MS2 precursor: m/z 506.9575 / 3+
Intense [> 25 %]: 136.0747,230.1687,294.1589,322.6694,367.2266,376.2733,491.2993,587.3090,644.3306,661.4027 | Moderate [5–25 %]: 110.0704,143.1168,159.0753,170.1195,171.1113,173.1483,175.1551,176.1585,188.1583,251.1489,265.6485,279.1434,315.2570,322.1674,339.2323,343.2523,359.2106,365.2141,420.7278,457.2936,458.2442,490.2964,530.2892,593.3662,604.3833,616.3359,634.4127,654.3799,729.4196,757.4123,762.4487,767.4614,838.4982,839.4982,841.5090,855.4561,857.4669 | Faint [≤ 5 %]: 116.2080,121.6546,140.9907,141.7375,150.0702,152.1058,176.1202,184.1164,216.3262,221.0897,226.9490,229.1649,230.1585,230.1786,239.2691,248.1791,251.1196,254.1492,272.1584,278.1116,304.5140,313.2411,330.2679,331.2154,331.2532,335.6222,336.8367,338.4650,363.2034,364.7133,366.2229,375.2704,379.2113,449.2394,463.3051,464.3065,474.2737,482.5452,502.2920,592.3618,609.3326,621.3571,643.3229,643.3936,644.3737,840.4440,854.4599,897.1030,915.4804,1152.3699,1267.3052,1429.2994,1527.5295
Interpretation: [TMT6plex]-HYGGLTGLN[Deamidated]K[TMT6plex]
Estimated confidence: 99%
Mass error: -6.6 ppm
Share of listed intensity explained: 75%
Cleavages seen: 9 of 9
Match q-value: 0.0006
Precursor neutral mass: 1517.851 Da
Explained peaks: {"y1": 376.2733, "y2": 491.2993, "y3": 604.3833, "y4": 661.4027, "y5": 762.4487, "b1": 367.2266, "b1^2+": 184.1164, "b2": 530.2892, "b2^2+": 265.6485, "b3": 587.3090, "b3^2+": 294.1589, "b4": 644.3306, "b4^2+": 322.6694, "b5": 757.4123, "b5^2+": 379.2113, "b7": 915.4804, "b7^2+": 458.2442, "y2-NH3": 474.2737, "y4-H2O": 643.3936, "y4-NH3": 644.3737, "b6-H2O": 840.4440, "b6-H2O^2+": 420.7278, "b7-H2O^2+": 449.2394, "a1": 339.2323, "a2": 502.2920, "a4": 616.3359, "a5": 729.4196, "int. GL-CO": 143.1168, "int. TG": 159.0753, "int. GL": 171.1113, "int. YG": 221.0897, "int. GLT-H2O": 254.1492, "int. GLT": 272.1584, "int. YGG": 278.1116, "imm. H": 110.0704, "imm. Y": 136.0747, "intact tag": 230.1687}

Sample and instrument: The sample was digested using trypsin. The fragmentation method was HCD.